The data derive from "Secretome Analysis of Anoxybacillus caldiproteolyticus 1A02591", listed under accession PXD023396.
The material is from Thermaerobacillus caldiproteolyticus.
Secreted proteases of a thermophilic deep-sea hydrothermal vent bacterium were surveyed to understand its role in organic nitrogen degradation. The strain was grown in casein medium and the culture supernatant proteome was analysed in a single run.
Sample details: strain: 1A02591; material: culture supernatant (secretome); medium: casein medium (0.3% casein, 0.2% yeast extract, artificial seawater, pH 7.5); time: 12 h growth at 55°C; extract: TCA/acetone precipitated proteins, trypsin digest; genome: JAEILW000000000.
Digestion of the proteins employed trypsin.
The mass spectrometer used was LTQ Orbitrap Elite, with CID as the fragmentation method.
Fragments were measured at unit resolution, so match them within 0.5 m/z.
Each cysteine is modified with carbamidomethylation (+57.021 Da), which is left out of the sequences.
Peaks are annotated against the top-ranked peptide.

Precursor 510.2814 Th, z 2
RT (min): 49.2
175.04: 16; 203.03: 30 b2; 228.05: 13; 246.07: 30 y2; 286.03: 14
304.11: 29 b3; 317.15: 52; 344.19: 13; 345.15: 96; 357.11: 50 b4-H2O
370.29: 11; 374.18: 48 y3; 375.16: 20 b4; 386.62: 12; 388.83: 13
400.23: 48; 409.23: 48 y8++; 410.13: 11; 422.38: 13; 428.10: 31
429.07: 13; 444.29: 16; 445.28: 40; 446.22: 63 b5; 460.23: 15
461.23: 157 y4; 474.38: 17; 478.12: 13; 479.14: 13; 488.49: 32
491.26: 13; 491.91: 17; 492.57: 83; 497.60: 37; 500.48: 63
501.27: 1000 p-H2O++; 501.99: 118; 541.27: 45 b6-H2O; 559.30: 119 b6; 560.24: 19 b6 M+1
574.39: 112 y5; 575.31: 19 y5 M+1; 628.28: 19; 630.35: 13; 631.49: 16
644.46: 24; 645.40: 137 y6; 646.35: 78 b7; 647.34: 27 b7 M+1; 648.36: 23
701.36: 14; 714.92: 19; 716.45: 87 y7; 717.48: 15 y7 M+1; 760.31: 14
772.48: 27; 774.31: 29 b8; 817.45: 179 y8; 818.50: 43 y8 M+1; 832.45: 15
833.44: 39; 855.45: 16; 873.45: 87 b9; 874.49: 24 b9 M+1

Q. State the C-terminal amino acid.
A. Lysine (K).

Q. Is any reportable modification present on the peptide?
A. No modification to report.

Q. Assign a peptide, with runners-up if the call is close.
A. AMTAALSQVK
Certainty: 99%
Lower-ranked matches: -

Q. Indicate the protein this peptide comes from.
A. DhaL domain-containing protein (HNR31_000802, A0A7V9Z4Q5), residues 446 to 455.

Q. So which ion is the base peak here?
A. The ion at m/z 501.27 is p-H2O++, corresponding to the whole peptide after loss of water.

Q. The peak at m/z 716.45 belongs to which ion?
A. Identity of m/z 716.45: y7 - the last 7 residues (AALSQVK), charge 1+.